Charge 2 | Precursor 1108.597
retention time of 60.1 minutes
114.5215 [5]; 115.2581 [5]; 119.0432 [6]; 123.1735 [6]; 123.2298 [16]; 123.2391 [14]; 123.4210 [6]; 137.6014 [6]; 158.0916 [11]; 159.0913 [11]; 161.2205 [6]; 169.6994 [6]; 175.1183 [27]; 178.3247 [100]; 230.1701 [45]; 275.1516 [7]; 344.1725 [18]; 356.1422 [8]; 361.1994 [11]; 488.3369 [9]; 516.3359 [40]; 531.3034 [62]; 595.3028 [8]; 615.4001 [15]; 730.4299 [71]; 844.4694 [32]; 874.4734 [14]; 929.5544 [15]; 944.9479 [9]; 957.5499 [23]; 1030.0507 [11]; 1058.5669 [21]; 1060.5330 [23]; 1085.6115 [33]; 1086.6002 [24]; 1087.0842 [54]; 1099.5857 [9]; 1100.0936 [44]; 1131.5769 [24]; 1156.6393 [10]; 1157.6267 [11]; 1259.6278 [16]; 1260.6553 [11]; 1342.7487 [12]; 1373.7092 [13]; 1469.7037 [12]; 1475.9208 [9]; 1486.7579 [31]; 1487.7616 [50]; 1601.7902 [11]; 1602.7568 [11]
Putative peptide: TGK[TMT6plex]VDNIQAGELTEGIWR
P(correct): 99%
Calculated monoisotopic mass: 2215.1800 Da; Organism: Homo sapiens
Ions assigned: 730.4299 -> b5, 531.3034 -> y4, 1487.7616 -> y13 isotope, 230.1701 -> tag ion, 1100.0936 -> prec-17(2+), 516.3359 -> b3, 1085.6115 -> b8, 844.4694 -> b6, 1486.7579 -> y13, 175.1183 -> y1, 1131.5769 -> y10, 1060.5330 -> y9, 957.5499 -> b7, 344.1725 -> y2-17, 1259.6278 -> y11, 615.4001 -> b4, 929.5544 -> a7, 874.4734 -> y7, 1601.7902 -> y14, 159.0913 -> immonium W, 158.0916 -> y1-17, 361.1994 -> y2, 1156.6393 -> b9, 1099.5857 -> prec-18(2+), 488.3369 -> a3

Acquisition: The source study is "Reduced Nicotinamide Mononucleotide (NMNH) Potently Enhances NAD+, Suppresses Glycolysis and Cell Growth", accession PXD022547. Source species: Homo sapiens. Protease: trypsin. The peptide ions were fragmented by HCD; the mass spectrometer was Orbitrap Fusion Lumos.